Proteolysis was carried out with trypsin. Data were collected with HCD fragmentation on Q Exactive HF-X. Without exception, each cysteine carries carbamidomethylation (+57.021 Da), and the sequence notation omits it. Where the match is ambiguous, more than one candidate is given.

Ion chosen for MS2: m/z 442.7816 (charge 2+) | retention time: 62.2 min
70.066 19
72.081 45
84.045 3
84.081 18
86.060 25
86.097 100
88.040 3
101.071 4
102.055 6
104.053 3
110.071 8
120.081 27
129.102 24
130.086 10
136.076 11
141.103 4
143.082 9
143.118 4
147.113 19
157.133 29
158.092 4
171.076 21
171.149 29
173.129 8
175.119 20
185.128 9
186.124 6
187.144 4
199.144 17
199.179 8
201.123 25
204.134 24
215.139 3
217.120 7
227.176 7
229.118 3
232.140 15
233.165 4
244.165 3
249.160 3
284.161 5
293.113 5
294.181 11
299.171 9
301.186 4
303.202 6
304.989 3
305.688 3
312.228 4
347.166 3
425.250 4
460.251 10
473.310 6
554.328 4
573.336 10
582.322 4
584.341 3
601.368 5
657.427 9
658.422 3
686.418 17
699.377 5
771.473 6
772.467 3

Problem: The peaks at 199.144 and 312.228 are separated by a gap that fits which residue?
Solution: The observed gap, 113.084, agrees with the residue mass of leucine or isoleucine (L/I), 113.084.

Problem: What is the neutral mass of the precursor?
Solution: The expression (m/z − 1.00728) × 2 evaluates to 883.549 Da.

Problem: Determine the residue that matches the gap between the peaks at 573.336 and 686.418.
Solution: The gap is 113.082, which matches leucine or isoleucine (L/I), residue mass 113.084.

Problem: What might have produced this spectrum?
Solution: VVLLLN(+0.98)GR - 0.99

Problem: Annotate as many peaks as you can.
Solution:
72.081 imm V
86.097 imm L/I
158.092 y1-NH3
171.149 a2
175.119 y1
199.144 b2
232.140 y2
312.228 b3
347.166 y3
460.251 y4
573.336 y5
686.418 y6

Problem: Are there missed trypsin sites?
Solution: There are none.

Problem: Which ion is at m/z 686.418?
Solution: For m/z 686.418, the assignment is y6: the last 6 residues (LLLNGR), charge 1+.